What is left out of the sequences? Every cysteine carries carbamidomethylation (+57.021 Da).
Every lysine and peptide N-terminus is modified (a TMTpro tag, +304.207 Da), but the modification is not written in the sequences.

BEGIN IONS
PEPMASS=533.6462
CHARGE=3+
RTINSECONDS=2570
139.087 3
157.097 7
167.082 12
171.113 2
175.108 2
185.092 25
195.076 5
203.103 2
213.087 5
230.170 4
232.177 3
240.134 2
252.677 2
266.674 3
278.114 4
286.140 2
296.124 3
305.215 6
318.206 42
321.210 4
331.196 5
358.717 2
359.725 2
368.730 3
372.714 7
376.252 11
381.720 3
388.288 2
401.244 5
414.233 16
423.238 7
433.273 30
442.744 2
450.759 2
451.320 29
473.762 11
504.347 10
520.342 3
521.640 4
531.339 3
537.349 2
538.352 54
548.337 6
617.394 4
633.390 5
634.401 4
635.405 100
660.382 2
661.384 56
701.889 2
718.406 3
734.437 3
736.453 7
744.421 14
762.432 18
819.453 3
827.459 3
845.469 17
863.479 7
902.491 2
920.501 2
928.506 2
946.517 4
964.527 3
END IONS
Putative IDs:
#1 AGVETTTPSK 99%
Chemical formula: C57[13C]14H121N13[15N]4O23 | Mass error: -0.3 ppm | Intensity explained: 78% | Cleavages seen: 8 of 9 | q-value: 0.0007 | Source protein: IgL2 (IGLC2, A0A4E9FSP6) | Location: 37-46 | Species: Mus musculus | Residues the ladder does not order: V3-E4
Assignments:
y1: 451.320
y2: 538.352
y3: 635.405
y3^2: 318.206
y4: 736.453
y4^2: 368.730
b1: 376.252
b2: 433.273
b4: 661.384
b5: 762.432
b6: 863.479
b7: 964.527
y2-H2O: 520.342
y3-H2O: 617.394
y4-H2O^2: 359.725
b5-H2O: 744.421
b6-H2O: 845.469
b7-H2O: 946.517
a3: 504.347
a4: 633.390
a5: 734.437
int. GV: 157.097
int. PS-H2O: 167.082
int. TT-CO: 175.108
int. PS: 185.092
int. TT: 203.103
int. GVE: 286.140
cleaved tag: 305.215

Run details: Organism(s): Mus musculus. Proteins were cut into peptides with trypsin. These are HCD spectra.